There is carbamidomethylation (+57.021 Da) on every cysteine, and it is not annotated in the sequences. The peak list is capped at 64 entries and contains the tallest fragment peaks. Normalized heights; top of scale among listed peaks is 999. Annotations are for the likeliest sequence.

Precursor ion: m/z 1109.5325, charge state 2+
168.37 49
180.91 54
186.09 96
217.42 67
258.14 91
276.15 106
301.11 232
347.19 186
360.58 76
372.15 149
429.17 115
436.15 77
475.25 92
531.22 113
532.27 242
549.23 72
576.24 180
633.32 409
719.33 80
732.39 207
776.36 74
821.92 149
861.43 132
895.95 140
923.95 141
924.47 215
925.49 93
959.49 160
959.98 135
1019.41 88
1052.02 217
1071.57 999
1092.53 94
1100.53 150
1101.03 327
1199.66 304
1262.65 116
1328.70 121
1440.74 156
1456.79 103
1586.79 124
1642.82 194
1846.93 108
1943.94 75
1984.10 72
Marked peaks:
- 186.09: internal GQ
- 258.14: y2-H2O
- 276.15: y2
- 301.11: b3
- 347.19: y3
- 372.15: b4
- 429.17: b5
- 475.25: y4
- 532.27: y5
- 576.24: b6
- 633.32: y6
- 732.39: y7
- 821.92: y15++
- 861.43: y8
- 923.95: y17++
- 959.49: y18++
- 1019.41: b10
- 1052.02: y20++
- 1071.57: y10
- 1100.53: p-H2O++
- 1101.03: p-NH3++
- 1199.66: y11
- 1328.70: y12
- 1456.79: y13
- 1642.82: y15
- 1846.93: y17
Likeliest peptide: DGQAGFGEQEKPLEVTGQAEK (confidence 99%)
Formula: C94H148N26O36
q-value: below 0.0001
Protein: Protein unc-13 homolog B (UNC13B, O14795)
Protein positions: 305-325
Measured neutral mass: 2217.050 Da

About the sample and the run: Source organism: Homo sapiens. Experimental condition: material: retinal pigment epithelium, organelle-enriched fraction; clinical group: early AMD (Minnesota Grading System stage 2). The protein sample was treated with trypsin for digestion. Instrument | Orbitrap Fusion Lumos.